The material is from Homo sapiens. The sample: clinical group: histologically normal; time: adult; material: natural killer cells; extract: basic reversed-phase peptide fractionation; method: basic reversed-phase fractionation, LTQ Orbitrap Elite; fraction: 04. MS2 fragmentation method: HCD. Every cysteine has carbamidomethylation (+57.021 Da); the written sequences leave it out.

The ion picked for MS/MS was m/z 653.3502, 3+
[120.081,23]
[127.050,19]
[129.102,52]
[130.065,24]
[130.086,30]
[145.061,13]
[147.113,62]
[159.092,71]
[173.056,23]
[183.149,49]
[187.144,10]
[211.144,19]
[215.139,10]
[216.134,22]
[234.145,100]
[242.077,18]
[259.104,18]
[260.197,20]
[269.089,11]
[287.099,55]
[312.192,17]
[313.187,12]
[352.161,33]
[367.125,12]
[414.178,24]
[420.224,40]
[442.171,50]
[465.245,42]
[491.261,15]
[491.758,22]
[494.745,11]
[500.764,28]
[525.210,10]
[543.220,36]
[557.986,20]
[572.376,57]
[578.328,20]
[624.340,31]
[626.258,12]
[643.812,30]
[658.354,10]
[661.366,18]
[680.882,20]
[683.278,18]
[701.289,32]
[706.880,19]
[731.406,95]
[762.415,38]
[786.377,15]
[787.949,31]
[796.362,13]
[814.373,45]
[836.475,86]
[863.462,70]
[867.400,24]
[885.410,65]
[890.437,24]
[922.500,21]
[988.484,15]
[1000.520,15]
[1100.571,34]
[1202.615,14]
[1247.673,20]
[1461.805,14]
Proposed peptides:
1) N[+0.9840]GNPITIFQERDPSKIK (80%)
2) NGN[+0.9840]PITIFQERDPSKIK (15%)
From protein: Glyceraldehyde-3-phosphate dehydrogenase (GAPDH, P04406)
Position in protein: 70-86
Organism: Homo sapiens
Ions assigned (best match): y1 147.11 | y2 260.20 | y5 572.38 | y10 1247.67 | y10++ 624.34 | y11++ 680.88 | y12 1461.81 | y12++ 731.41 | y13++ 787.95 | y14++ 836.48 | y14+++ 557.99 | b2 173.06 | b3 287.10 | y1-H2O 129.10 | y1-NH3 130.09 | b3-H2O 269.09 | b4-NH3 367.13 | a2 145.06 | a3 259.10 | int(PIT) 312.19 | int(PSK) 313.19 | imm(F) 120.08